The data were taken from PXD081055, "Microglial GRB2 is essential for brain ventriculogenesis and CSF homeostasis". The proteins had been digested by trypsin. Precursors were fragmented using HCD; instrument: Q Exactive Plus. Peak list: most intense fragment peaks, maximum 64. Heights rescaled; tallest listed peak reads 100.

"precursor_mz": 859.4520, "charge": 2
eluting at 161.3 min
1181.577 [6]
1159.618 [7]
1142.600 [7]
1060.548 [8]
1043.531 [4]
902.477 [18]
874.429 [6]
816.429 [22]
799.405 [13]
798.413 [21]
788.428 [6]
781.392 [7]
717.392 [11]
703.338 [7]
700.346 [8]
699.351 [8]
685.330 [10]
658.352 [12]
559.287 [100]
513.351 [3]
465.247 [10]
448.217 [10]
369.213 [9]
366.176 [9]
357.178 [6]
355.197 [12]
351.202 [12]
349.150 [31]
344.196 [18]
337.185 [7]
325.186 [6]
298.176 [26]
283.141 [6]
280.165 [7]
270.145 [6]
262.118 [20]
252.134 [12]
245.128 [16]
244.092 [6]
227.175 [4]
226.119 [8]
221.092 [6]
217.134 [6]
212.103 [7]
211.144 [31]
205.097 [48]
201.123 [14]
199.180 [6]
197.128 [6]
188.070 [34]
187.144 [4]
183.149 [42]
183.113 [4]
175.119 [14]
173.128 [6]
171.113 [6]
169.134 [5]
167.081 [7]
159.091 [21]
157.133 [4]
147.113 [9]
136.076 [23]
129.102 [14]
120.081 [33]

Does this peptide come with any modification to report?
Modifications to report: none.

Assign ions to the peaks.
205.097,y1 +W
262.118,y2 +G
349.150,y3 +S
559.287,y5 +PI
658.352,y6 +V
902.477,y8 +PF
171.113,b2 +IG
448.217,b4 +YN
816.429,b8
1060.548,b10 +PF
1159.618,b11 +V
699.351,b7-H2O
798.413,b8-H2O
799.405,b8-NH3
1043.531,b10-NH3
1142.600,b11-NH3
788.428,a8
169.134,int VP-CO
173.128,int TV-CO
183.113,int TV-H2O
183.149,int PI-CO
197.128,int VP
201.123,int TV
211.144,int PI
212.103,int NP
217.134,int PF-CO
221.092,int GY
245.128,int PF
252.134,int PAT-H2O
270.145,int PAT
280.165,int TVP-H2O
283.141,int NPA
298.176,int TVP
344.196,int VPF
355.197,int PISG
369.213,int PATV
120.081,immonium F
136.076,immonium Y
159.091,immonium W

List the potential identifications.
IGYNPATVPFVPISGW - firm, 99%